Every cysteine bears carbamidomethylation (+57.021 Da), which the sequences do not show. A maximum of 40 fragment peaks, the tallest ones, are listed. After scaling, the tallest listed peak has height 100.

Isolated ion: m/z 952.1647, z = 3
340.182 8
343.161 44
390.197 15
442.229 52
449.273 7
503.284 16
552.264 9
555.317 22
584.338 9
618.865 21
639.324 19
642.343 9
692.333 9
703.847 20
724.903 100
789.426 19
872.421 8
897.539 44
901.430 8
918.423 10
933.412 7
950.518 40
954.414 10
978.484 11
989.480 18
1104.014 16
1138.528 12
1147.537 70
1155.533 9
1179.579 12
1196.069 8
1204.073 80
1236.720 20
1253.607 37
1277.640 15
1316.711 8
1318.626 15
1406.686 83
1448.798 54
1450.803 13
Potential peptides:
#1 SEIM(+15.99)SKPELFVEPDPELPLALLDQK	good, 90%
Modifications: oxidation on M4
Elemental formula: C129H208N28O42S
Calculated mass: 2853.4722 Da
Mass error: +0.0 ppm
Explained intensity: 52%
Bond coverage: 8 of 24
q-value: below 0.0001
Observed mass: 2853.472 Da
Residues the ladder does not order: S1-K6, P7-E8, L9-V11, P13-D14, P15-L17, P18-L21, D23-K25
Fragment ions: y3 390.197, y4 503.284, y8 897.539, y8^2 449.273, y11 1236.720, y11^2 618.865, y13 1448.798, y13^2 724.903, y14^2 789.426, b6 692.333, b8 918.423, b11 1277.640, b11^2 639.324, b12 1406.686, b12^2 703.847, internal SKPE 442.229, internal PDPEL 552.264

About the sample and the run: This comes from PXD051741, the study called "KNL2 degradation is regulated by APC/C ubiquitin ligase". This one is from Arabidopsis thaliana. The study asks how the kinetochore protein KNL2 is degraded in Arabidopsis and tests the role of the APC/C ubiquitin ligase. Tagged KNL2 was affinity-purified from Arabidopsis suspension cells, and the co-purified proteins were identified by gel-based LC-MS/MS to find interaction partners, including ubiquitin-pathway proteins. The sample: extract: IgG bead affinity purification, in-gel tryptic digest. The enzyme used for digestion was trypsin. Analysis was carried out on maXis.